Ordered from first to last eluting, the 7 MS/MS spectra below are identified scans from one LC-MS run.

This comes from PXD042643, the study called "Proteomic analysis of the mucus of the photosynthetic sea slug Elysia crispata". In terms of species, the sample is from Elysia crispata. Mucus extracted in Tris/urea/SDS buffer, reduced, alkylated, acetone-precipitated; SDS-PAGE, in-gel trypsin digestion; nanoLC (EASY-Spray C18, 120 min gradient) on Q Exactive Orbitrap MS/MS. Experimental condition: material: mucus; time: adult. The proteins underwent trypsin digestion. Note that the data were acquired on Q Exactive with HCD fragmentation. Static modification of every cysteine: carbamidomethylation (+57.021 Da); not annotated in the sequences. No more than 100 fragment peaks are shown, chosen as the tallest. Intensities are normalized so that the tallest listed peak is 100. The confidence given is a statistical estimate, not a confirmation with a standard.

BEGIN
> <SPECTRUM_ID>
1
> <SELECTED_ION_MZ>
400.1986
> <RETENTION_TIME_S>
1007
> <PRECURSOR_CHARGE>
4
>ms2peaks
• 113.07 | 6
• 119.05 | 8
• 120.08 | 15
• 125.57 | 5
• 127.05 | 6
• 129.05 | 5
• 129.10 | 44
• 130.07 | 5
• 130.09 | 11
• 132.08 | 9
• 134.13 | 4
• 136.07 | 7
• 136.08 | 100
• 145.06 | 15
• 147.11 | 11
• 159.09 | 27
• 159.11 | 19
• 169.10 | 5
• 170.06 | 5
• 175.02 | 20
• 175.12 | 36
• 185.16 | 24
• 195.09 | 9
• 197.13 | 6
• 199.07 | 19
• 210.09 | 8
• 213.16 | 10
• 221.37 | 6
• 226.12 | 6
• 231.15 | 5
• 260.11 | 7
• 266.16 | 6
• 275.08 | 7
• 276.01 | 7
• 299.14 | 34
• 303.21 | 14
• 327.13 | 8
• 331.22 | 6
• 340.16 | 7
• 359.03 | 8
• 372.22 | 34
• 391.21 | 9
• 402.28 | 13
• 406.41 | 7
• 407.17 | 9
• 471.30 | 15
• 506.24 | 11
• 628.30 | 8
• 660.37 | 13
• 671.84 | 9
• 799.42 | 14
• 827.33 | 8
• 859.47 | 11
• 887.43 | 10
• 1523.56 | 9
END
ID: DGMQLGHAQEEVKR (0.90)
Interpreted peaks: y(1) +R (175.12), y(2) +K (303.21), y(3) +V (402.28), y(4)(2+) +E (266.16), y(5) +E (660.37), y(7) +AQ (859.47), a(2) (145.06)

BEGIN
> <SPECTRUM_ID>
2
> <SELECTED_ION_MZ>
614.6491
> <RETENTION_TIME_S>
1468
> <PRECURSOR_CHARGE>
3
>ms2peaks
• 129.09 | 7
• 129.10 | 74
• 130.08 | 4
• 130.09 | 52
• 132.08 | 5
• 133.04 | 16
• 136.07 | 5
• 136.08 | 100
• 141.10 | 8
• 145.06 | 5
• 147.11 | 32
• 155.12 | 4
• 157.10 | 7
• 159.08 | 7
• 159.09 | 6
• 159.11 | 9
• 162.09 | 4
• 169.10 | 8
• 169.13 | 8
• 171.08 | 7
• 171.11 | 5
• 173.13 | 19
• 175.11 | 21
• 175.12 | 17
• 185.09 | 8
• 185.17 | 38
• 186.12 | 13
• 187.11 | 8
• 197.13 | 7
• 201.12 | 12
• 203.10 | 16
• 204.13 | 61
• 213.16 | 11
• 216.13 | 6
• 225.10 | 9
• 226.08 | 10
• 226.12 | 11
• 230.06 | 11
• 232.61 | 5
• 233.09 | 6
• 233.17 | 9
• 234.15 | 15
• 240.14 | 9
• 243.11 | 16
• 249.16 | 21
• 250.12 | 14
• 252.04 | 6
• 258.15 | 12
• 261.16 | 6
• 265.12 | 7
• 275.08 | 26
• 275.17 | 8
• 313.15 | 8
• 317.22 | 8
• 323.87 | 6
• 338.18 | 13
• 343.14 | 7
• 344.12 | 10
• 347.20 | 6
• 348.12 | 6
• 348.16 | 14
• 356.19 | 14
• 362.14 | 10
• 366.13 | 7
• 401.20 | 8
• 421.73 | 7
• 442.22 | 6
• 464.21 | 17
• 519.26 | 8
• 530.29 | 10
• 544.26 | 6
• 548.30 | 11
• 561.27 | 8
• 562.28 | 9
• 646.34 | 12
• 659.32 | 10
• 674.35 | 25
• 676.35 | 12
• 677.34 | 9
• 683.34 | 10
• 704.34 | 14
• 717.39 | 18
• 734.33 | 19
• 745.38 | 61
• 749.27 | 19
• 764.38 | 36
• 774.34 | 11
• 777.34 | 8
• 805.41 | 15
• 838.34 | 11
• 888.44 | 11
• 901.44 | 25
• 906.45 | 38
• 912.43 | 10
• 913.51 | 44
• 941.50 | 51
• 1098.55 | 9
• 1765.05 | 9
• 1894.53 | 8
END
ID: CRFPIAPVHSEGSTVGK (0.99)
Interpreted peaks: y(1) +K (147.11), y(2) +G (204.13), y(6) (548.30), y(7) +E (677.34), y(8) +S (764.38), y(9) +H (901.44), b(2)(2+) +CR (159.08), b(3) +F (464.21), b(3)(2+) (232.61), b(4) +P (561.27), b(5) +I (674.35), b(6) +A (745.38), b(7)(2+) +P (421.73), b(8) +V (941.50), y(1)-H2O (129.10), y(1)-NH3 (130.09), y(2)-H2O (186.12), y(2)-NH3 (187.11), y(6)-H2O (530.29), y(9)-H2O(2+) (442.22), a(1) (133.04), a(6) (717.39), a(8) (913.51), TVG-H2O internal (240.14), TVG internal (258.15)

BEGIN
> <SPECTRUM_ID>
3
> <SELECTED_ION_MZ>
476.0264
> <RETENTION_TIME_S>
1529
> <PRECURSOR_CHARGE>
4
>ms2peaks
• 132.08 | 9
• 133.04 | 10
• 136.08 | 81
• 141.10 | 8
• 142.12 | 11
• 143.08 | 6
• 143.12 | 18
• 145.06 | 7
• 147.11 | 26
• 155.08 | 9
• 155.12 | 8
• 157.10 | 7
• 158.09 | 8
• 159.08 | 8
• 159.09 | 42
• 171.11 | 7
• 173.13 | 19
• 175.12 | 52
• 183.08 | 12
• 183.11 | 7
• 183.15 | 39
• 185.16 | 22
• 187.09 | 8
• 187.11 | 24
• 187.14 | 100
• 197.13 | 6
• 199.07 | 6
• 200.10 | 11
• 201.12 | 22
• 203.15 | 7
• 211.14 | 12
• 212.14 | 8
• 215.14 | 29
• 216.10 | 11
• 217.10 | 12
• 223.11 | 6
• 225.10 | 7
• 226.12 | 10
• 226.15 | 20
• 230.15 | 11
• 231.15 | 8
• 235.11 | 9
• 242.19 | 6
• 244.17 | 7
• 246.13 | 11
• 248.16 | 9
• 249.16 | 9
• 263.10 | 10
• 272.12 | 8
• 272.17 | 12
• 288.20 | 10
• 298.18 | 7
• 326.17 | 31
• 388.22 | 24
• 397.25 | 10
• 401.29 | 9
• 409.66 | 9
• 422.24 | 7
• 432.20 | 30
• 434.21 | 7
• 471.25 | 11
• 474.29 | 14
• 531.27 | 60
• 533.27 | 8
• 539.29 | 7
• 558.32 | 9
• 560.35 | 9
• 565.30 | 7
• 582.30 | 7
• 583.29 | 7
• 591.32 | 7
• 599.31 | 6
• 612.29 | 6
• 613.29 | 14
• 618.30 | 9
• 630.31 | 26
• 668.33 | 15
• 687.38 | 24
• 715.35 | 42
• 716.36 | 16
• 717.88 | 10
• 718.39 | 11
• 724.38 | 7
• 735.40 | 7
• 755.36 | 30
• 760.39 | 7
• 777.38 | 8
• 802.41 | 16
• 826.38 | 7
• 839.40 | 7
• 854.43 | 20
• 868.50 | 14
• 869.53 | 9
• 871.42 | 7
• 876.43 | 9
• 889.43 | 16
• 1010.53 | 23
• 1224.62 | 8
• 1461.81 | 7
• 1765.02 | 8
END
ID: IKPKPIDVGVVSHPMQR (0.99)
Interpreted peaks: y(1) +R (175.12), y(4) +PMQ (531.27), y(5) +H (668.33), y(6) +S (755.36), y(7) +V (854.43), y(9) +GV (1010.53), y(11) +DV (1224.62), y(13)(2+) +PI (717.88), b(2) +IK (242.19), y(1)-NH3 (158.09), y(13)(2+)+i (718.39)

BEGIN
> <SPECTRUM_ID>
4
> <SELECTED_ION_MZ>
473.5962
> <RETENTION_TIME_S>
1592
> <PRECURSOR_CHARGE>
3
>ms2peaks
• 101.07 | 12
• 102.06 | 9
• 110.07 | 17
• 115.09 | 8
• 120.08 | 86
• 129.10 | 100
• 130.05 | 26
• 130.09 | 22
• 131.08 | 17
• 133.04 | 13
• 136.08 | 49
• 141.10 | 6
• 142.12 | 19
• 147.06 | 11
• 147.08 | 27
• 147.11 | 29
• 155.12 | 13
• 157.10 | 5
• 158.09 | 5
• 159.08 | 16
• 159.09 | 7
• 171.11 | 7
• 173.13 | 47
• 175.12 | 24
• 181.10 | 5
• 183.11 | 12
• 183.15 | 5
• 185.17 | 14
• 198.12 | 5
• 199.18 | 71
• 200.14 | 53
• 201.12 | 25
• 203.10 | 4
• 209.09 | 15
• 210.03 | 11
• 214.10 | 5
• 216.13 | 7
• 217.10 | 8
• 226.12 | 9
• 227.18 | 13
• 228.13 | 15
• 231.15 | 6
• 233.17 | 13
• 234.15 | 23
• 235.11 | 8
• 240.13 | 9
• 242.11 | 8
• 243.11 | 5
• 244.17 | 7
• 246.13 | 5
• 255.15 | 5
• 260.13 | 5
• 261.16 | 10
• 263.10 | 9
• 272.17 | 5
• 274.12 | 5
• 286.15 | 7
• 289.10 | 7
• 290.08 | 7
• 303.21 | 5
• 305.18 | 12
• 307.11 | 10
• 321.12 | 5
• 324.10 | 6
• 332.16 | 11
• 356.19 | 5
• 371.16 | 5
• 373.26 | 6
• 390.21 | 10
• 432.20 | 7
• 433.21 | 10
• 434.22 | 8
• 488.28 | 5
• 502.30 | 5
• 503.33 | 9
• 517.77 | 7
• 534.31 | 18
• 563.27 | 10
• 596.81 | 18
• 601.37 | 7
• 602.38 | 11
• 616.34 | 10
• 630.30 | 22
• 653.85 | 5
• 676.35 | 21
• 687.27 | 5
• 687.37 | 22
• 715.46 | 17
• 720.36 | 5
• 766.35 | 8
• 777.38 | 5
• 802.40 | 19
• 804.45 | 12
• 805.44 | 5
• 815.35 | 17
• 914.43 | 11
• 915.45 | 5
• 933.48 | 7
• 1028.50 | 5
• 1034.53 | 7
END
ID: LLSATEKLEEASK (0.99)
Interpreted peaks: y(1) +K (147.11), y(2) +S (234.15), y(3) +A (305.18), y(4) +E (434.22), y(5) +E (563.27), y(6) +L (676.35), y(7) +K (804.45), y(8) +E (933.48), y(9) +T (1034.53), y(9)(2+) (517.77), y(11)(2+) +SA (596.81), b(2) +LL (227.18), y(1)-H2O (129.10), y(1)-NH3 (130.09), y(2)-H2O (216.13), a(2) (199.18), imm E (102.06)

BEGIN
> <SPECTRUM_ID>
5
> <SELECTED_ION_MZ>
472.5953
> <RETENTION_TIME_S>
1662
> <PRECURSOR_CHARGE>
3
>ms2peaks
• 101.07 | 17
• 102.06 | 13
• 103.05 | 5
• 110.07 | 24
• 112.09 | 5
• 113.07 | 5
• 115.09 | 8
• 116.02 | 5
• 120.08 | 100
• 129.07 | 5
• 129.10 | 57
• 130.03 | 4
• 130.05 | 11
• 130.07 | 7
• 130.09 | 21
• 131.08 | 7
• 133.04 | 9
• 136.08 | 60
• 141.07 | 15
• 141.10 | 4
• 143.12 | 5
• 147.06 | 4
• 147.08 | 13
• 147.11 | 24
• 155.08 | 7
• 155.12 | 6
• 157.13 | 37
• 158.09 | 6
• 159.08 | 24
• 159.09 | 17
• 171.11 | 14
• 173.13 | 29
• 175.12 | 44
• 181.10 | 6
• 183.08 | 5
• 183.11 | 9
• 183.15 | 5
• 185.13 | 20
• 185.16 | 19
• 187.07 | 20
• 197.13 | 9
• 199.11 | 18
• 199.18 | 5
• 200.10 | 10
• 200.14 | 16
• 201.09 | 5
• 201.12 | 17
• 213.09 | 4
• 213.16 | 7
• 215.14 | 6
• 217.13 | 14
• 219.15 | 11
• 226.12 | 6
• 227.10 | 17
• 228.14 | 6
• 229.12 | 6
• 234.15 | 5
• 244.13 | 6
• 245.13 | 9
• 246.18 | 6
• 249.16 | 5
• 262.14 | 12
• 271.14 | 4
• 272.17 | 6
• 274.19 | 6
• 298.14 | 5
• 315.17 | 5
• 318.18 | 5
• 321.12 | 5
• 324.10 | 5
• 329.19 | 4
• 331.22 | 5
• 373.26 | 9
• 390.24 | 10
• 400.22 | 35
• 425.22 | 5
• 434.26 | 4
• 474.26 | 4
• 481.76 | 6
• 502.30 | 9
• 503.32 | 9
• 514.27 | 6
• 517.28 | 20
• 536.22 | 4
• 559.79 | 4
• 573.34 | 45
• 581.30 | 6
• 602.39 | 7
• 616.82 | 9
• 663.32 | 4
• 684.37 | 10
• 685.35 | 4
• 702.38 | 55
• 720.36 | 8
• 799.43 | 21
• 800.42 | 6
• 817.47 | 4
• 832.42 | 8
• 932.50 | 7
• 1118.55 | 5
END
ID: LALGEDSQVIKDK (0.90)
Interpreted peaks: y(1) +K (147.11), y(2) +D (262.14), y(3) +K (390.24), y(4) +I (503.32), y(5) +V (602.39), y(7) +SQ (817.47), y(8) +D (932.50), y(10) +GE (1118.55), y(10)(2+) (559.79), b(2) +LA (185.13), y(1)-H2O (129.10), y(1)-NH3 (130.09), y(2)-H2O (244.13), b(6)-H2O (581.30), a(2) (157.13), imm Q (101.07), imm E (102.06)

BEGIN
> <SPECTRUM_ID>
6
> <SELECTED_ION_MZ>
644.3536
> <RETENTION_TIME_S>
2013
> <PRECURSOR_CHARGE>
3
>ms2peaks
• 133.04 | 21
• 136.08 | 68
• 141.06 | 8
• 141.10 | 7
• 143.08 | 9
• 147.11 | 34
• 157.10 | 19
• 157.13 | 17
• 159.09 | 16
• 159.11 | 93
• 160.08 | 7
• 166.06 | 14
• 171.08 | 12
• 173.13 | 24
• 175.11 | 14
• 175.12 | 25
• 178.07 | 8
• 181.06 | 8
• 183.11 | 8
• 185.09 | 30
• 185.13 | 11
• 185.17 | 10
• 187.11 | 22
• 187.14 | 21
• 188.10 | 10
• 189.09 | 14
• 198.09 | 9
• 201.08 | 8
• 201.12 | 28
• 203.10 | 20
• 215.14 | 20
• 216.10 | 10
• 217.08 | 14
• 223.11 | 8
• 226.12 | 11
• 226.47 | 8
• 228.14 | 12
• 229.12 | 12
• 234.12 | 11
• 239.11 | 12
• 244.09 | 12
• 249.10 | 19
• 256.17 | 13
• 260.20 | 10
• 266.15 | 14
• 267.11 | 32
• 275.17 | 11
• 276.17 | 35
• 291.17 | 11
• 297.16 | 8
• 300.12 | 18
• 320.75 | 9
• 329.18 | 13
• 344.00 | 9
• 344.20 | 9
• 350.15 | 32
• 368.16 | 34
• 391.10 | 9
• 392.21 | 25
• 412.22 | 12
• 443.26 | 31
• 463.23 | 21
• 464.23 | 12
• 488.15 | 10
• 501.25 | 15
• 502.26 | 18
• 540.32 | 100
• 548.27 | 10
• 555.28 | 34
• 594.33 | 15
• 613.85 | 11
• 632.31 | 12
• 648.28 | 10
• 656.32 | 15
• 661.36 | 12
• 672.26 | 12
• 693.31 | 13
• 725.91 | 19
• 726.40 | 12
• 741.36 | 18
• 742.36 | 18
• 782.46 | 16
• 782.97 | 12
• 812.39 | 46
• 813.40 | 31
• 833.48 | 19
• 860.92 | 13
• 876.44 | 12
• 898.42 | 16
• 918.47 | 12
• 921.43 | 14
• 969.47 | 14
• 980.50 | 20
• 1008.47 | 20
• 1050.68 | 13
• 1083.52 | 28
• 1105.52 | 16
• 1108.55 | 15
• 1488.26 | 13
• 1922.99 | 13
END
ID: [+42.0106]-SHTILLVQPNQRPETR (0.90)
Interpreted peaks: y(1) +R (175.12), y(2) +T (276.17), y(4) +PE (502.26), y(12)(2+) (725.91), y(13)(2+) +I (782.46), b(2) +[+42.0106]-SH (267.11), b(3) +T (368.16), b(5) +IL (594.33), y(8)-NH3 (980.50), y(9)-NH3 (1108.55), b(2)-H2O (249.10), b(3)-H2O (350.15), b(4)-H2O (463.23), a(2) (239.11)

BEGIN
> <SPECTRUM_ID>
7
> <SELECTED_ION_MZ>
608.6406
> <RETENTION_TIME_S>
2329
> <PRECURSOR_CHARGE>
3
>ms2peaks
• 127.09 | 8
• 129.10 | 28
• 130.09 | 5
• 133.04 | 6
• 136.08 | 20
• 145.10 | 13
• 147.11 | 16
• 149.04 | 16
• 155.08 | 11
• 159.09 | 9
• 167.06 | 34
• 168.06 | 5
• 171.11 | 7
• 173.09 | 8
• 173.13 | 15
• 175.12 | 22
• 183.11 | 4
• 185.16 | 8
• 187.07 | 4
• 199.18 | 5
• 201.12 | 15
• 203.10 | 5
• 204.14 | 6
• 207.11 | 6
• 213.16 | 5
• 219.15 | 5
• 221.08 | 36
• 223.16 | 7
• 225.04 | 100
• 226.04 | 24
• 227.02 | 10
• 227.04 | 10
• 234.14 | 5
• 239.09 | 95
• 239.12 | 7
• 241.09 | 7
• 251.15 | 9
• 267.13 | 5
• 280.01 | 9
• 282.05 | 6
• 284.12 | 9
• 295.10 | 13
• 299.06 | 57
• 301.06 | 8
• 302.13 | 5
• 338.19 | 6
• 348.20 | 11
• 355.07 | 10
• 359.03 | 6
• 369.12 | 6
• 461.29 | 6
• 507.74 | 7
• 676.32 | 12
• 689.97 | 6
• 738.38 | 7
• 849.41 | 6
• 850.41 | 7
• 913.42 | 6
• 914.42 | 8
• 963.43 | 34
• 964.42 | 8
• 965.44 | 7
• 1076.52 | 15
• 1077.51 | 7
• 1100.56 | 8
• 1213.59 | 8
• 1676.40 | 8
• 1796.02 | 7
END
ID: ATEVPLHIATDNLNCR (0.90)
Interpreted peaks: y(1) +R (175.12), y(5) (676.32), y(8) +ATD (963.43), y(9) +I (1076.52), y(10) +H (1213.59), b(2) +AT (173.09), b(3) +E (302.13), b(2)-H2O (155.08), b(3)-H2O (284.12), a(2) (145.10), imm C(cam) (133.04)